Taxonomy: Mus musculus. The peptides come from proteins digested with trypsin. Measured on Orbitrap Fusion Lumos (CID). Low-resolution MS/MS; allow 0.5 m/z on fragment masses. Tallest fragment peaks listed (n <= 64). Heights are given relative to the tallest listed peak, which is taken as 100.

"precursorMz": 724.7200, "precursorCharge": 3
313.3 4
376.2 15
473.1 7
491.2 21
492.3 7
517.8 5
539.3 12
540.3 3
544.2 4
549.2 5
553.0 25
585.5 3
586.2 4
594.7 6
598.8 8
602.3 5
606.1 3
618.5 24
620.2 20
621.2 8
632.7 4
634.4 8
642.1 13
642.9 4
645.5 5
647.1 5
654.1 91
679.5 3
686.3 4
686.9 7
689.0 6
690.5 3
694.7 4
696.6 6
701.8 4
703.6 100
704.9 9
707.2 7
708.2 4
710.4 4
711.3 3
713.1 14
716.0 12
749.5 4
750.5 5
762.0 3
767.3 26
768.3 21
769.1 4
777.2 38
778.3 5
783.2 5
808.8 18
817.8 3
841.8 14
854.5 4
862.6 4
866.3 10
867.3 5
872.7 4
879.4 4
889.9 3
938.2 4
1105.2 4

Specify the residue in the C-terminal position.
Lysine [K].

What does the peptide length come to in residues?
17 residues long.

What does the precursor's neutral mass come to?
Evaluating 3 × (m/z − 1.00728) gives 2171.138 Da.

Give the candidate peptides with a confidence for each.
[+229.1629]-VTMGSGSLAAMAVFEDK[+229.1629]
Estimated probability: 0.99

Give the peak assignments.
b13++ = 703.6, b12++ = 654.1, b14++ = 777.2, y4 = 767.3, b10++ = 553.0, b11++ = 618.5, y2 = 491.2, y3 = 620.2, y1 = 376.2, b15++ = 841.8, y5 = 866.3, y3 isotope = 621.2, y2 isotope = 492.3, y5 isotope = 867.3